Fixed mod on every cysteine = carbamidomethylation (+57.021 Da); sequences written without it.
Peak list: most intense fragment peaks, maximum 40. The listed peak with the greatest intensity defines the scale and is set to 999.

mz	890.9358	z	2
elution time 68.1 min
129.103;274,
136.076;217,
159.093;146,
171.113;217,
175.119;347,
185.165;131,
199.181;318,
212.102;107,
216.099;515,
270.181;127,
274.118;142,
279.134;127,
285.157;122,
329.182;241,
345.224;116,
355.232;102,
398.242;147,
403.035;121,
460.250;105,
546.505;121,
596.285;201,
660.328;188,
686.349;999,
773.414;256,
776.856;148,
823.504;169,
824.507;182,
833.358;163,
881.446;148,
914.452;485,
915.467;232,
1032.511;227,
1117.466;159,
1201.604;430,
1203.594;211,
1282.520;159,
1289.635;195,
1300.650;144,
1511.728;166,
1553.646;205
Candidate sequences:
#1 SQLYQECVLAEVEGR, 99%
Precursor mass error: +6.1 ppm
Backbone bonds with an ion: 8 of 14
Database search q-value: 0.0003
From protein: Regulator of G-protein signaling 12 (Rgs12, Q8CGE9)
Residues: 825-839
Organism: Mus musculus
Matched peaks: y1 = 175.119 | y4 = 460.250 | y6 = 660.328 | y7 = 773.414 | y9 = 1032.511 | y11 = 1289.635 | b2 = 216.099 | b3 = 329.182 | immonium Y = 136.076

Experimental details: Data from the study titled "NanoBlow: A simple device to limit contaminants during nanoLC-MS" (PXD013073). The analysed material came from Mus musculus. Conditions of this sample: material: brain tryptic digest; dose: 100 ng peptide injected. Digestion protease: trypsin. The fragmentation method was HCD, and the measurements were made on Q Exactive.